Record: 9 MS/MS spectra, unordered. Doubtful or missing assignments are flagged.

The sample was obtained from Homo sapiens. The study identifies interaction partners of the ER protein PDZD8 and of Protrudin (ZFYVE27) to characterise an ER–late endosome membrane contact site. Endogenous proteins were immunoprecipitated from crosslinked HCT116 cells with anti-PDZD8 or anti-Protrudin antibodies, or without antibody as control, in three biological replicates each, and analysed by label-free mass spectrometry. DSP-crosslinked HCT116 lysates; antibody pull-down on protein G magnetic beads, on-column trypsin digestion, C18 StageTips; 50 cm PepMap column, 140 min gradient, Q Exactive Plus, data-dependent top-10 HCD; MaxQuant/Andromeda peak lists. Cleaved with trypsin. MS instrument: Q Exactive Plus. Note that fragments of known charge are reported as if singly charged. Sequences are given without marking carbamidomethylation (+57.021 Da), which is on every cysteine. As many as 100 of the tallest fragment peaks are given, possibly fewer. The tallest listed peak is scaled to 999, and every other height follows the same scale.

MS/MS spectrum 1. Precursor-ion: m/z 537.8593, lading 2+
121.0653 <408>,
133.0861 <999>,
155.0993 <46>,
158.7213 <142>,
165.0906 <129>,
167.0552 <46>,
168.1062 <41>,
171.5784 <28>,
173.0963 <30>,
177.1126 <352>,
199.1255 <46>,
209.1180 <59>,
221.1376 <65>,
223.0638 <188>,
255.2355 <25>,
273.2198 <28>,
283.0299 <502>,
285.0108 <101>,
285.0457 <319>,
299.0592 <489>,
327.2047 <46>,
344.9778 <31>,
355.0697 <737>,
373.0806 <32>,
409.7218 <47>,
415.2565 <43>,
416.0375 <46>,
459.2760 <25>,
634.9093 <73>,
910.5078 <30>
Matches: unknown

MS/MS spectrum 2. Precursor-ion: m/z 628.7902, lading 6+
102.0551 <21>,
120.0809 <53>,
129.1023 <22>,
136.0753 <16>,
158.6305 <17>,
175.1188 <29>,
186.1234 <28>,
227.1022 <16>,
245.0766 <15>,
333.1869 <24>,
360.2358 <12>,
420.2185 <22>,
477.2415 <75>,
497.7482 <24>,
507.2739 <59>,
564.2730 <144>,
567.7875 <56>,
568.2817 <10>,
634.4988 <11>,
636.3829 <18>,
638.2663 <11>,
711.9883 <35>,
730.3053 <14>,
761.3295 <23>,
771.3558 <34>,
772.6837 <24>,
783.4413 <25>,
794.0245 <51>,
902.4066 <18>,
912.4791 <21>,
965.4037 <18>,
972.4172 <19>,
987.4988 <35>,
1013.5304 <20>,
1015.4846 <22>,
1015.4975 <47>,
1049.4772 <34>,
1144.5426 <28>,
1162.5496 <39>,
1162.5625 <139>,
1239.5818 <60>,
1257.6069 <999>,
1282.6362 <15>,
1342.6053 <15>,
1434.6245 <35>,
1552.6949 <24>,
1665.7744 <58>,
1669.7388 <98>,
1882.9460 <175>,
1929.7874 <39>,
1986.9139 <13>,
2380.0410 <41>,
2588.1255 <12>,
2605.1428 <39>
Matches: {"KEKEEEELFPESERPEM[+15.9949]LSEQEHM[+15.9949]SISGSSAR": "90%"}
Precursor mass error: +1.0 ppm
Share of listed intensity explained: 29%
Backbone bonds with an ion: 13 of 31
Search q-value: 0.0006
Protein: Poly(U)-binding-splicing factor PUF60 (PUF60, Q9UHX1)
Taxon: Homo sapiens
Annotation:
y1 175.1188
y3 333.1869
y4 420.2185
y5 477.2415
y6 564.2730
y13 1434.6245
y14^2 761.3295
y21 2380.0410
y21^3 794.0245
b7 902.4066
b8 1015.4975
b9 1162.5625
b16 1986.9139
b17^3 711.9883
y23-H2O 2588.1255
b9-H2O 1144.5426
a8 987.4988
immonium E 102.0551
immonium F 120.0809

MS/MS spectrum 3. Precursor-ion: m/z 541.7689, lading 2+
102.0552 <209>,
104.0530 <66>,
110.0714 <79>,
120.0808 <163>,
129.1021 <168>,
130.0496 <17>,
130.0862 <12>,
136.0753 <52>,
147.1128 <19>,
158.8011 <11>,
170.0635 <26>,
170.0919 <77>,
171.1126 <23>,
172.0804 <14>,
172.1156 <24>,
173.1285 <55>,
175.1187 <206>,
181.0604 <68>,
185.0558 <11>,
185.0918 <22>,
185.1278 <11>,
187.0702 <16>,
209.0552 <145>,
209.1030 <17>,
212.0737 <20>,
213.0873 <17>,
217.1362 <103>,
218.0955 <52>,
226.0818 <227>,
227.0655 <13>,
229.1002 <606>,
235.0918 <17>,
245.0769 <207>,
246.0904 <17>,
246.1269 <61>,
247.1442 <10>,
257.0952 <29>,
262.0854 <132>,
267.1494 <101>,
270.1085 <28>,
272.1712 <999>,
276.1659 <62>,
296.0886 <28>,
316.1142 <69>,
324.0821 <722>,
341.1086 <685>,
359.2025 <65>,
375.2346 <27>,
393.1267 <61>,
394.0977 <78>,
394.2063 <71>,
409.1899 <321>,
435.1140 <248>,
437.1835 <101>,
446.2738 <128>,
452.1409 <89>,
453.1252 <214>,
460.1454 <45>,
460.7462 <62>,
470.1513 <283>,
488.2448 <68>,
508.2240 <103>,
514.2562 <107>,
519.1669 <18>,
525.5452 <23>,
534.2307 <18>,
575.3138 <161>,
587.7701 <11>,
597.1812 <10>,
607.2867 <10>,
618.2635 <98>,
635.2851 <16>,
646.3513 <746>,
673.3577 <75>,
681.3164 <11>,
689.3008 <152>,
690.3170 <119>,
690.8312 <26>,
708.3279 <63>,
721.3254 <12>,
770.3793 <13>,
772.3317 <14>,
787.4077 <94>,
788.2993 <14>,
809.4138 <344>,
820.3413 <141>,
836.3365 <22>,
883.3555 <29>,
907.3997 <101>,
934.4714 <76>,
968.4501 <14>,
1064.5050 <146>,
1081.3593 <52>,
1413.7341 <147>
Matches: no reliable match

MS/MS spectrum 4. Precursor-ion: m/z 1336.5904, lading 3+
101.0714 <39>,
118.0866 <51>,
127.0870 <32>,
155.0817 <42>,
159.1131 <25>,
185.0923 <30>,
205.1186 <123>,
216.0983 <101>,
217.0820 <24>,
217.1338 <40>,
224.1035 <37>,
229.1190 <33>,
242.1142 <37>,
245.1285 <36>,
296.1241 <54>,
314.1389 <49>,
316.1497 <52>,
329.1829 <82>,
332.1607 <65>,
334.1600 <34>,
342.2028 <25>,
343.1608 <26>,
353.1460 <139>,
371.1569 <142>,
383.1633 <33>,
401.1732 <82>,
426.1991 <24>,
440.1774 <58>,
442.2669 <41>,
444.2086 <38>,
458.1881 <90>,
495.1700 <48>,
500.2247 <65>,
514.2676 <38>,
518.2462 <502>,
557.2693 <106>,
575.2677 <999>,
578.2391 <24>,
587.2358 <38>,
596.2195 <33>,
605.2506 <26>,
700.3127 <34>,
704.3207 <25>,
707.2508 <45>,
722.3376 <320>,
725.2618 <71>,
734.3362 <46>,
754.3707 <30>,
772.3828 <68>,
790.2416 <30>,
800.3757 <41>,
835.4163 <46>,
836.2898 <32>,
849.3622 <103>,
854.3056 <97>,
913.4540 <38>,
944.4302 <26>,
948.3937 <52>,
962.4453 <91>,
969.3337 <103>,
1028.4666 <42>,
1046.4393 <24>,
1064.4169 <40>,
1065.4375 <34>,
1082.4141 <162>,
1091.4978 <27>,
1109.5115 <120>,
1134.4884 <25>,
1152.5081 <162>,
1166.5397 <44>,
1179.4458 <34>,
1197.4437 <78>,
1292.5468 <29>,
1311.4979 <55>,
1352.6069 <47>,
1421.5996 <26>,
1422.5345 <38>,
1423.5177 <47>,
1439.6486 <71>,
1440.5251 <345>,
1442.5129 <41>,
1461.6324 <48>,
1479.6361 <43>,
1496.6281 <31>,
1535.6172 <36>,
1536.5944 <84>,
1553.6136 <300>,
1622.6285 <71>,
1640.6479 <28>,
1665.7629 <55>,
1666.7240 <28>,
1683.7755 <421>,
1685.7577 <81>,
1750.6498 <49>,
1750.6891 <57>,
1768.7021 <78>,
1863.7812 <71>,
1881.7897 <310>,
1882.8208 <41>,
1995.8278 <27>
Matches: {"YTDDTEEDLDNEISQLIDSQPFSSISDDLFGPSESV": "99%"}
Precursor mass error: +0.1 ppm
Share of listed intensity explained: 72%
Backbone bonds with an ion: 23 of 35
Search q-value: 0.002
Protein: PDZ domain-containing protein 8 (PDZD8, Q8NEN9)
Taxon: Homo sapiens
Annotation:
y1 118.0866
y2 205.1186
y3 334.1600
y5 518.2462
y6 575.2677
y7 722.3376
y8 835.4163
y11 1152.5081
y14 1439.6486
y16 1683.7755
b4 495.1700
b5 596.2195
b6 725.2618
b7 854.3056
b8 969.3337
b9 1082.4141
b10 1197.4437
b11 1311.4979
b12 1440.5251
b13 1553.6136
b14 1640.6479
b15 1768.7021
b16 1881.7897
y3-H2O 316.1497
y7-H2O 704.3207
y11-H2O 1134.4884
y16-H2O 1665.7629
b6-H2O 707.2508
b7-H2O 836.2898
b13-H2O 1535.6172
b13-NH3 1536.5944
b14-H2O 1622.6285
b15-H2O 1750.6891
b16-H2O 1863.7812
int(GP-CO) 127.0870
int(GP) 155.0817
int(PS) 185.0923
int(SQ) 216.0983
int(TD) 217.0820
int(PF-CO) 217.1338
int(GPS-H2O) 224.1035
int(DL) 229.1190
int(GPS) 242.1142
int(PF) 245.1285
int(ISQ) 329.1829
int(PFS) 332.1607
int(LID) 342.2028
int(LDN) 343.1608
int(GPSE) 371.1569
int(ISQL) 442.2669
int(NEIS) 444.2086
int(DLDN) 458.1881
immonium Q 101.0714

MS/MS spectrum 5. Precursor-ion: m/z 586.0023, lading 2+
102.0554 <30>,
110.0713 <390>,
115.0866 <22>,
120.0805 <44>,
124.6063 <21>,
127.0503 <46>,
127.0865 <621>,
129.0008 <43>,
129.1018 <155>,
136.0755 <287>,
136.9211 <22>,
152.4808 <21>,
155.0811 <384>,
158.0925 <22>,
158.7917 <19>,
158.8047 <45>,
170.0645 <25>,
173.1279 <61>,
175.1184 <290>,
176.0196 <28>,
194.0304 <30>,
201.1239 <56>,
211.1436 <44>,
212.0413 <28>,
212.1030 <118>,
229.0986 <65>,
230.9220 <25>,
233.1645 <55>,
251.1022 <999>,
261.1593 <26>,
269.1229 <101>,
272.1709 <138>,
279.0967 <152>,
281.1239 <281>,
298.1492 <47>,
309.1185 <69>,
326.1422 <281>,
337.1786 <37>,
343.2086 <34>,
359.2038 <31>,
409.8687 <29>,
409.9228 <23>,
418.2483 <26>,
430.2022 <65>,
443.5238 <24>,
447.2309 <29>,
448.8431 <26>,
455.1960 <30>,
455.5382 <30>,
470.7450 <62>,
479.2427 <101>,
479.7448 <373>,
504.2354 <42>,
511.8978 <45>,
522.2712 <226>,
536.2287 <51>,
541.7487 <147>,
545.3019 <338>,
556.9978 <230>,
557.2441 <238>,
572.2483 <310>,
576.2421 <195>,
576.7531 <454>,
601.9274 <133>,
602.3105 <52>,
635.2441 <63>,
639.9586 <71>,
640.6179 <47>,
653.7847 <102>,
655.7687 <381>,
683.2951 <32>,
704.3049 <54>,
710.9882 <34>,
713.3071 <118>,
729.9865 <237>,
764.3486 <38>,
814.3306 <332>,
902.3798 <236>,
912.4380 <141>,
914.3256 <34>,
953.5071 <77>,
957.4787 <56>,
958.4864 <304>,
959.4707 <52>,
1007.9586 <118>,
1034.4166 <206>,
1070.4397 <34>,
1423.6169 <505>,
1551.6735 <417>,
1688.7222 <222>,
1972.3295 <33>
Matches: no confident match

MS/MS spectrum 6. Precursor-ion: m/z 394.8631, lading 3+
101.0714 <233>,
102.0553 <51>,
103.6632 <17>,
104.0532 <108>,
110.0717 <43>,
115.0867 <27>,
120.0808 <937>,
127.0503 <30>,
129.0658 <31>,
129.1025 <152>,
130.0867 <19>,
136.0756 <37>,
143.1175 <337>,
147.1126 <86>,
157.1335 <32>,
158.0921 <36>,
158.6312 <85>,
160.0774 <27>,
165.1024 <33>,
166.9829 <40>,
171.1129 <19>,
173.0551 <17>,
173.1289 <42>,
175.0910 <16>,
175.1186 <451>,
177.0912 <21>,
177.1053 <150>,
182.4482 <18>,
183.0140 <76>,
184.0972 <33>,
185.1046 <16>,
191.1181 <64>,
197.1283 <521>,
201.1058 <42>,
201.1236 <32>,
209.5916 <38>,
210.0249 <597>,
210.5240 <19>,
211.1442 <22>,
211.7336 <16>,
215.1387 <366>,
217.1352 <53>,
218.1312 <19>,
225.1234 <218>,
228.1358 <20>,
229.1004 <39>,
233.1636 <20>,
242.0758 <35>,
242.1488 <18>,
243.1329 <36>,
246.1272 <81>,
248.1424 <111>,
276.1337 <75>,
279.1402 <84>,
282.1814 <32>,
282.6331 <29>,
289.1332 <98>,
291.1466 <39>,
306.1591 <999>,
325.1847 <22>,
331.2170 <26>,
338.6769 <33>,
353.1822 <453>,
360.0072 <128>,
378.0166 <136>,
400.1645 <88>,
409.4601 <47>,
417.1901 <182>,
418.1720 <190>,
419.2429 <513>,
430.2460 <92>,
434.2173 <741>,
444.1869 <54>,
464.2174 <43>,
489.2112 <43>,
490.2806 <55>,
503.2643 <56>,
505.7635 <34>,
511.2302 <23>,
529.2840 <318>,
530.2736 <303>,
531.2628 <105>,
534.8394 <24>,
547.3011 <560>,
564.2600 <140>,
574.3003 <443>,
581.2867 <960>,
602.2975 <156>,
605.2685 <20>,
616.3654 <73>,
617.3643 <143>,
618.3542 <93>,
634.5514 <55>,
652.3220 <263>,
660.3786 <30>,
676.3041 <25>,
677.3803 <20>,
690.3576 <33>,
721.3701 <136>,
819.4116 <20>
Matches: no confident match

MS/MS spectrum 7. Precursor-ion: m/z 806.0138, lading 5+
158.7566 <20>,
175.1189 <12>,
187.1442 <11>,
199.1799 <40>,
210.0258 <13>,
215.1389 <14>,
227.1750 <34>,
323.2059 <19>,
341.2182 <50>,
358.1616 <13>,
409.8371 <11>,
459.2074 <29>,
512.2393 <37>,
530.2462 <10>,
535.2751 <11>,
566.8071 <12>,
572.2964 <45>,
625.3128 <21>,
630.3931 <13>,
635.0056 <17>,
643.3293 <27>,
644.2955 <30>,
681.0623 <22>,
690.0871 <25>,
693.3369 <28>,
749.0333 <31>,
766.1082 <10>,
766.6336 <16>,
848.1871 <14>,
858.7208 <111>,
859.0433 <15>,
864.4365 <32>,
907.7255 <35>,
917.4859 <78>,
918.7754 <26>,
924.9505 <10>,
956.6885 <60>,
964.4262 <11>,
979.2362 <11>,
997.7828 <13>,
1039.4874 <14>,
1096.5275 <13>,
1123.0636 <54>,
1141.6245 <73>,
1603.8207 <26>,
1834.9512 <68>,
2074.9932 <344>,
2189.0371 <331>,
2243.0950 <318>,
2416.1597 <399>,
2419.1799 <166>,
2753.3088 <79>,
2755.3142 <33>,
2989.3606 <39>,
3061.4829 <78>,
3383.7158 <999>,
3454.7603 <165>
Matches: {"LTDELAPPKPPLPEGEVPPPRPPPPEEKDEEFPEQK": "60%"}
Annotation:
y19 2243.0950
y24^3 918.7754
y27 3061.4829
y30 3383.7158
y31 3454.7603
b2 215.1389
b4 459.2074
b5 572.2964
b6 643.3293
b6-H2O 625.3128
b11-H2O 1141.6245
a2 187.1442
int(PPK) 323.2059
int(DEL) 358.1616
int(PPKPPL) 630.3931

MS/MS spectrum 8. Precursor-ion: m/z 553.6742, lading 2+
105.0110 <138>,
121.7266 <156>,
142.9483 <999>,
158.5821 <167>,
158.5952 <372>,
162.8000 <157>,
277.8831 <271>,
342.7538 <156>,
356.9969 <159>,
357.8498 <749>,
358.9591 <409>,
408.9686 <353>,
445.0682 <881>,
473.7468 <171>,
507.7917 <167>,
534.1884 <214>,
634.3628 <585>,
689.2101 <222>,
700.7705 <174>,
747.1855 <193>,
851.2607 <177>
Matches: unidentified

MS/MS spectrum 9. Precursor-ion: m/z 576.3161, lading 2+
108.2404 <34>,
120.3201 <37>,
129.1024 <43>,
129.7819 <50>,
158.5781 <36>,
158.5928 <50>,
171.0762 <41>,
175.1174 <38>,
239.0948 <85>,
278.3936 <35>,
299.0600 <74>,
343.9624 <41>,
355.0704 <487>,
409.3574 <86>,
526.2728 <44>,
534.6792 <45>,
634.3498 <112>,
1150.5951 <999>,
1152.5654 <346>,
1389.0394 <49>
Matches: unassigned